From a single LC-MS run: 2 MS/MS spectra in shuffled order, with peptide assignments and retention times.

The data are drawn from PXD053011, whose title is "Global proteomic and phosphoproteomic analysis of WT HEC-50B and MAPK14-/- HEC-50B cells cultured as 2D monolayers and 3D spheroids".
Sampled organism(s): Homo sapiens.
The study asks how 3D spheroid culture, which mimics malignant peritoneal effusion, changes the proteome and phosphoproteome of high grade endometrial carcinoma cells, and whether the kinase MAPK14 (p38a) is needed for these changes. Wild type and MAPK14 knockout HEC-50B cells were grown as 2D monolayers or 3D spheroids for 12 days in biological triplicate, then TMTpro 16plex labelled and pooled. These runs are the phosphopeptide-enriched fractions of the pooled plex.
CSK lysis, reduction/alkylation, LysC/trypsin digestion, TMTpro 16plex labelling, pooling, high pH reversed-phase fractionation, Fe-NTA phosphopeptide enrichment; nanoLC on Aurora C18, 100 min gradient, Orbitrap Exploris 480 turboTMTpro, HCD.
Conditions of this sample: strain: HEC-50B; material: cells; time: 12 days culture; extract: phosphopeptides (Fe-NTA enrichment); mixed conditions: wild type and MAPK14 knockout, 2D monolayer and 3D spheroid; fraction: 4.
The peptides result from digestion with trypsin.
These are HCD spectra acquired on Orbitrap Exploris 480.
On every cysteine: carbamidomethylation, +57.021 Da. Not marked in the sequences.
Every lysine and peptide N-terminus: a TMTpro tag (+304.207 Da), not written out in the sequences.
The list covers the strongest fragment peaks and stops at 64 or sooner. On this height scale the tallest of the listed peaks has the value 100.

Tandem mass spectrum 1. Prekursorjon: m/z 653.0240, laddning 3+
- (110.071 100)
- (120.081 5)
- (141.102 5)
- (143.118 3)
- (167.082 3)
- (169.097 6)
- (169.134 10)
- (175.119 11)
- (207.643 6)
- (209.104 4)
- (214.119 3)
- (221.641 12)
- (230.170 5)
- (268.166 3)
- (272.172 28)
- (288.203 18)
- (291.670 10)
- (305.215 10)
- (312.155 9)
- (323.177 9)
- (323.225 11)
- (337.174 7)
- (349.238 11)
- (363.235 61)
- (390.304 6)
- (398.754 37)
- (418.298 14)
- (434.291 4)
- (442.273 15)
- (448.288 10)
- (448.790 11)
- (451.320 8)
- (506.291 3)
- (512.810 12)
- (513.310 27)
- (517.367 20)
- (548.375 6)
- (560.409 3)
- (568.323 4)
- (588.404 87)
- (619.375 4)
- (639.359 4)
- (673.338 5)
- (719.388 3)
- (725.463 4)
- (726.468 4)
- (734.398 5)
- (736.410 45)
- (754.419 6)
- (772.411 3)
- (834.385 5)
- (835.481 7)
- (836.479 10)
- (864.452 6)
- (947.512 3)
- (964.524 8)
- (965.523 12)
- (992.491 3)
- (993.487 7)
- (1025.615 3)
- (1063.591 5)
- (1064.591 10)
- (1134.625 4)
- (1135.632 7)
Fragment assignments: immonium H 110.07, internal-PA-28 141.10, internal-PA 169.10, y1 175.12, internal-AH 209.10, internal-VPA 268.17, y2 272.17, whole tag 305.22, b4^2+ 363.24, a1 390.30, b5^2+ 398.75, b1 418.30, b6^2+ 448.29, b6^2+ M+1 448.79, b7^2+ 512.81, b2 517.37, a3 560.41, y5-98 568.32, b3 588.40, y6-98 639.36, b4 725.46, y7-98 736.41, y7 834.39, y8-98 835.48, y9-98 964.52, y10-98 1063.59, y11-98 1134.63
ID: IVAHAVEVPAVQS(ph)PR, probability 0.99
Recorded at 52.8 min

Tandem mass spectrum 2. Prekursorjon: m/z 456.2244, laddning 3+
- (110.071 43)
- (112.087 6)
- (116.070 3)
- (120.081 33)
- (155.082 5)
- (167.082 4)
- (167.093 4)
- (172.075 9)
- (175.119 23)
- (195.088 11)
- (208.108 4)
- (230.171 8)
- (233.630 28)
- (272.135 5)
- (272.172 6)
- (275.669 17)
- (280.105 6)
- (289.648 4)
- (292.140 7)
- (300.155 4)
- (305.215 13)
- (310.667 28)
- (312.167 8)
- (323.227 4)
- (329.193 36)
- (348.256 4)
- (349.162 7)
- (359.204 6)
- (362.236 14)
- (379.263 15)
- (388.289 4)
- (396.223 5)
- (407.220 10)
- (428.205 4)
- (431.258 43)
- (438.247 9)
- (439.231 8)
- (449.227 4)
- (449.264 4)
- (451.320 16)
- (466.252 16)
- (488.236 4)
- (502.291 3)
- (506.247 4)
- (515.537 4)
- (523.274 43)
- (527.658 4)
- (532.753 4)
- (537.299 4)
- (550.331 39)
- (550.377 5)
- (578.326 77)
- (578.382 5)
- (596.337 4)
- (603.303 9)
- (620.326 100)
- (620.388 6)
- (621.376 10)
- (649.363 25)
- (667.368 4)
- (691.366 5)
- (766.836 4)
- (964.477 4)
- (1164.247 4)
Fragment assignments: immonium H 110.07, immonium R-17 112.09, immonium F 120.08, internal-PG 155.08, internal-GH-28 167.09, y1 175.12, internal-GH 195.09, y4^2+ 233.63, y2 272.17, internal-PGH 292.14, whole tag 305.22, y6^2+ 310.67, y3-17 312.17, y3 329.19, internal-PGHG 349.16, b1 362.24, b2-98 431.26, y4-17 449.23, y4 466.25, y5-17 506.25, y5 523.27, b3-98 578.33, y6-17 603.30, y6 620.33, b4-98 649.36, y7 691.37
ID: GS(ph)FAPGHGPR, probability 0.99
Recorded at 30.7 min